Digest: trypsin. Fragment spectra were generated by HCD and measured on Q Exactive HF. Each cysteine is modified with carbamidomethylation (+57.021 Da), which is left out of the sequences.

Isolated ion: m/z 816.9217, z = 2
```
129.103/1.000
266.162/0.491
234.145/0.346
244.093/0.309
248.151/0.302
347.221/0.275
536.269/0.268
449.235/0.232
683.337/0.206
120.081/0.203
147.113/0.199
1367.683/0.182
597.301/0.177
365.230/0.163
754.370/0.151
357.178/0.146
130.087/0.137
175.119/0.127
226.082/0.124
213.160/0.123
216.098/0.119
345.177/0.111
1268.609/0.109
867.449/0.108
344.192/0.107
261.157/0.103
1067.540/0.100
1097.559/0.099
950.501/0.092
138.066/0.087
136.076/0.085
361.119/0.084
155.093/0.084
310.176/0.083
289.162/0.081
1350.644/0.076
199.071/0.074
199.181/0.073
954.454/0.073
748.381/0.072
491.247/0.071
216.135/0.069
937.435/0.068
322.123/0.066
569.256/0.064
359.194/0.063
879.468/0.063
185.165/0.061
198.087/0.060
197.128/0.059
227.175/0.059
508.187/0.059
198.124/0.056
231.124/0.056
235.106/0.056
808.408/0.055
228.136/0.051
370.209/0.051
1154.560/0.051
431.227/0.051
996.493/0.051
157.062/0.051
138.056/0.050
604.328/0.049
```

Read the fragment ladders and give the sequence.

The precursor at m/z 816.9217 with charge 2+ has a neutral mass of 1631.829 Da.

Reading from the C-terminal end, the y series starts at water plus a proton (19.018):
y1 147.113: +128.095 = K
y2 234.145: +87.032 = S
y4 449.235: +215.090 = tentatively N + T, or Q + S, order unknown
y5 536.269: +87.034 = S
y6 683.337: +147.068 = F
y7 754.370: +71.033 = A
y8 867.449: +113.079 = L/I
y9 996.493: +129.044 = E
y11 1154.560: +158.067 = tentatively A + S, or G + T, order unknown
y12 1268.609: +114.049 = N
y13 1367.683: +99.074 = V
Step from the last y ion to MH+: 265.15 = tentatively H + K, order unknown

b ladder, read from the N-terminal end, beginning with a proton (1.007):
b2 266.162: +265.155 = tentatively H + K, order unknown
b3 365.230: +99.068 = V
b 879.468: +514.238 = an unresolved gap
b 950.501: +71.033 = A
b 1097.559: +147.058 = F

So far the sequence reads <gap 265.155>VN<gap 158.067>ELAFS<gap 215.090>SK, with masses in place of the unread parts. L is written for L/I.

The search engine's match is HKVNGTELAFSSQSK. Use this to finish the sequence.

HK weighs 265.154, for the gap of 265.155.
GT weighs 158.069, for the gap of 158.067.
SQ weighs 215.091, for the gap of 215.090.
Its calculated mass is 1631.827 Da, and the precursor gives 1631.829.

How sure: firm
Identified fragments: F immonium at 120.08, y1-H2O at 129.10, y1-NH3 at 130.09, y1 at 147.11, SQ-H2O internal at 198.09, SQ internal at 216.10, y2-H2O at 216.14, y2 at 234.15, FS internal at 235.11, b2-H2O at 248.15, b2 at 266.16, y3-H2O at 344.19, y3-NH3 at 345.18, b3-H2O at 347.22, b3 at 365.23, y4-H2O at 431.23, y4 at 449.24, y5 at 536.27, y6 at 683.34, y14²⁺ at 748.38, y7 at 754.37, precursor-NH3²⁺ at 808.41, y8 at 867.45, b8 at 879.47, b9 at 950.50, y9 at 996.49, b10 at 1097.56, y11 at 1154.56, y12 at 1268.61, y13-NH3 at 1350.64, y13 at 1367.68